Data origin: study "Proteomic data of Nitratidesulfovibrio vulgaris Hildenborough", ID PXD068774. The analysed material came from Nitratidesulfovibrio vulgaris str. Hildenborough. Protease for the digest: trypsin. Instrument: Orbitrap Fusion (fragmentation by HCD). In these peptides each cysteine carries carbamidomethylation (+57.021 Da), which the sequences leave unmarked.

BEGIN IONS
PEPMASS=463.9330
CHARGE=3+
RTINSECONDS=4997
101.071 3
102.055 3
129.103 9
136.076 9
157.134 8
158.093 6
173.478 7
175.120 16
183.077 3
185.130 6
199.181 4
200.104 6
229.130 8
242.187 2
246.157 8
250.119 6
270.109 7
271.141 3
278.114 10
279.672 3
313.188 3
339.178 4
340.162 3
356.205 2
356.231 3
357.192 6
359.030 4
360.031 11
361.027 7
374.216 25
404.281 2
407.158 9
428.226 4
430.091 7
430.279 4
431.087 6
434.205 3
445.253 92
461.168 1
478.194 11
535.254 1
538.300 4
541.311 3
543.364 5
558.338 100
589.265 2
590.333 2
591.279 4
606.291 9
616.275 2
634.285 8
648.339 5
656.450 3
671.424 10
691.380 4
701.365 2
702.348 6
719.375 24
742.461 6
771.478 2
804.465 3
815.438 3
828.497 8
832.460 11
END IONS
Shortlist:
#1 IKNYEAILAQAR	0.98
Mods: none | Monoisotopic mass: 1388.7776 Da | Matched intensity: 77% | Protein: ATP synthase F0, B' subunit, putative (DVU_0780, Q72DZ9) | Protein's organism: Nitratidesulfovibrio vulgaris
Fragment matches:
mz,ion
175.120,y1
246.157,y2
374.216,y3
445.253,y4
558.338,y5
279.672,y5++
671.424,y6
742.461,y7
242.187,b2
356.231,b3
648.339,b5
719.375,b6
832.460,b7
158.093,y1-NH3
229.130,y2-NH3
356.205,y3-H2O
357.192,y3-NH3
428.226,y4-NH3
541.311,y5-NH3
701.365,b6-H2O
702.348,b6-NH3
815.438,b7-NH3
691.380,a6
804.465,a7
157.134,internal AI-CO
185.130,internal AI
200.104,internal AQ
250.119,internal NY-CO
271.141,internal AQA
278.114,internal NY
313.188,internal LAQ
407.158,internal NYE
478.194,internal NYEA
535.254,internal KNYE
101.071,Q immonium
102.055,E immonium
136.076,Y immonium